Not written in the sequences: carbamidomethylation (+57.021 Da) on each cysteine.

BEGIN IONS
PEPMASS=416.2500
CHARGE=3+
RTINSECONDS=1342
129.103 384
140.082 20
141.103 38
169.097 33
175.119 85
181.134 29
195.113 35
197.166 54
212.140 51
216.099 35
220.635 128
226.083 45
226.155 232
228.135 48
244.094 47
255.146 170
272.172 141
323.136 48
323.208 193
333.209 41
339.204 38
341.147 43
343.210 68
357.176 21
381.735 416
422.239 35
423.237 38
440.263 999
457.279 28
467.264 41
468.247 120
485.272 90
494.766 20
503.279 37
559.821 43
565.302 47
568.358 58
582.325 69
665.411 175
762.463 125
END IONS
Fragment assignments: 141.10 = int(PA-CO), 169.10 = int(PA), 175.12 = y1, 195.11 = int(PP), 216.10 = int(NE-CO), 220.64 = y4²⁺, 226.08 = int(NE-H2O), 226.16 = int(PK), 228.14 = int(IN), 244.09 = int(NE), 255.15 = y2-NH3, 272.17 = y2, 323.14 = int(NEP-H2O), 323.21 = int(PPK), 333.21 = y6²⁺, 339.20 = b3-NH3, 341.15 = int(NEP), 343.21 = y3, 357.18 = int(INE), 381.74 = y7²⁺, 423.24 = y4-NH3, 440.26 = y4, 457.28 = a4, 467.26 = b4-H2O, 468.25 = b4-NH3, 485.27 = b4, 494.77 = y9-NH3²⁺, 503.28 = y9²⁺, 559.82 = y10²⁺, 565.30 = b5-NH3, 568.36 = y5, 582.33 = b5, 665.41 = y6, 762.46 = y7
Proposed peptides: {"KINEPPKPAPR": "secure, 99%"}
Modifications: none; Chemical formula: C56H95N17O15; Monoisotopic mass: 1245.7194 Da; Precursor mass error: +7.1 ppm; Explained intensity: 87%; Backbone bonds with an ion: 9 of 10; Protein match: Disabled homolog 2 (DAB2, P98082); Location: 710-720; Taxon: Homo sapiens; Neutral mass: 1245.728 Da

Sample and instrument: This one is from Homo sapiens. The peptide ions were fragmented by HCD.